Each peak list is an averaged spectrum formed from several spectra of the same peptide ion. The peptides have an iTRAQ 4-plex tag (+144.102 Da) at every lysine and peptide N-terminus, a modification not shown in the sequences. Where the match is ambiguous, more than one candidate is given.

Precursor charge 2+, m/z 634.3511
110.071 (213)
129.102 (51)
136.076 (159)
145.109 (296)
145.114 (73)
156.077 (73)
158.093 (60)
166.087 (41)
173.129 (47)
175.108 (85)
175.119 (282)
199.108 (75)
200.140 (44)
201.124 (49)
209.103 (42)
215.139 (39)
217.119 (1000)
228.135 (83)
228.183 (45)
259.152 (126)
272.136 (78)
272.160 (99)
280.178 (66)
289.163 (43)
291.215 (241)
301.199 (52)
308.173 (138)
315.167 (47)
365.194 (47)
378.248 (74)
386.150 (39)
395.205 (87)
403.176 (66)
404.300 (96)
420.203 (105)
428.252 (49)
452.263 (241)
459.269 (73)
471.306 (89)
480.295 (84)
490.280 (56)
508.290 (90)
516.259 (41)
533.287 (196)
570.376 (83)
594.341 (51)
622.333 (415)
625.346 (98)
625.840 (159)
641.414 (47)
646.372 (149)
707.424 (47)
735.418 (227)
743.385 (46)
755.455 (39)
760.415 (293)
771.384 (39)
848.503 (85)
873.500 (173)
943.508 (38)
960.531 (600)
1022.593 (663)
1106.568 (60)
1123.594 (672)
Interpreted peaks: y1 +R (175.119), y2 +N (289.163), y3 +M (420.203), y4 +I (533.287), y5 +I (646.372), y6 +N (760.415), y7 +L (873.500), y8 +S (960.531), b1 +Y (308.173), b2 +S (395.205), b3 +L (508.290), b4 +N (622.333), b5 +I (735.418), b6 +I (848.503), y1-17 (158.093), y2-17 (272.136), y3-17 (403.176), y4-17 (516.259), y6-17 (743.385), y8-17 (943.508), b3-18 (490.280), a1 (280.178), a3 (480.295), a4 (594.341), a5 (707.424), p-18(2+) (625.346), p-17(2+) (625.840), SL-28 internal (173.129), LN-28 internal (200.140), SL internal (201.124), LN internal (228.135), SLN internal (315.167), SLNI internal (428.252), imm(Y) (136.076), whole tag (145.109)
Call: YSLNIIMNR
Posterior probability: 0.99
Close rivals: nothing close
Explained intensity: 50%

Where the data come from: The origin of the sample is Plasmodium falciparum. MS/MS fragmentation: HCD.